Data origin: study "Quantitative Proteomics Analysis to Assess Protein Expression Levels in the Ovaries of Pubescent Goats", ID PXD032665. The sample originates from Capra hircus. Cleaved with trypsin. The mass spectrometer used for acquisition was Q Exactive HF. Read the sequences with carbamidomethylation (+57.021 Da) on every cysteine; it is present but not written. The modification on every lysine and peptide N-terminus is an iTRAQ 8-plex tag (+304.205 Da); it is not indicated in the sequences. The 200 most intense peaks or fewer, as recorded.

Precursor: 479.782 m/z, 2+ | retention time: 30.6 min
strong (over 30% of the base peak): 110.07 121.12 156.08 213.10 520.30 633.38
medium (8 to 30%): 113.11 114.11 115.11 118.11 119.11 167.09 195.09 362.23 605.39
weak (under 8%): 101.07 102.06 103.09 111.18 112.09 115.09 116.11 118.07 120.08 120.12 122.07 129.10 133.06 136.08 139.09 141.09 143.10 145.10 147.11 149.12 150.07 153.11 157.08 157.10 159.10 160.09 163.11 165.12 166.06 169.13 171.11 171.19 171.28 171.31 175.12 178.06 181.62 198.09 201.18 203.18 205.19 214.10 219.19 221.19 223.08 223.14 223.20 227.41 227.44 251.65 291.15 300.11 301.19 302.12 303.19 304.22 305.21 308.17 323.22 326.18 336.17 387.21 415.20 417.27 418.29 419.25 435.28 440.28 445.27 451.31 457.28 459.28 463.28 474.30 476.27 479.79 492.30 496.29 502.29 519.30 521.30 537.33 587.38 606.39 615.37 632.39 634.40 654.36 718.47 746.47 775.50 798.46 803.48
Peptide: GTGLLGH 98%
Mods: only the fixed ones | Formula: C35[13C]7H71N12[15N]O12 | Calculated mass: 957.5550 Da | Cleavages seen: 6 of 6 | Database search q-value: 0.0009
Annotation:
- 156.08: y1
- 110.07: imm H
- 520.30: b3
- 213.10: y2
- 121.12: reporter ion
- 633.38: b4
- 605.39: a4
- 118.11: reporter ion
- 119.11: reporter ion
- 114.11: reporter ion
- 195.09: y2-H2O
- 115.11: reporter ion
- 362.23: b1
- 113.11: reporter ion
- 502.29: b3-H2O
- 463.28: b2
- 746.47: b5
- 326.18: y3
- 803.48: b6
- 492.30: a3
- 445.27: b2-H2O
- 718.47: a5
- 305.21: whole tag
- 435.28: a2
- 615.37: b4-H2O
- 496.29: y5
- 521.30: b3 M+1
- 157.08: y1 M+1
- 606.39: a4 M+1
- 120.12: reporter ion
- 171.11: internal GL
- 116.11: reporter ion
- 214.10: y2 M+1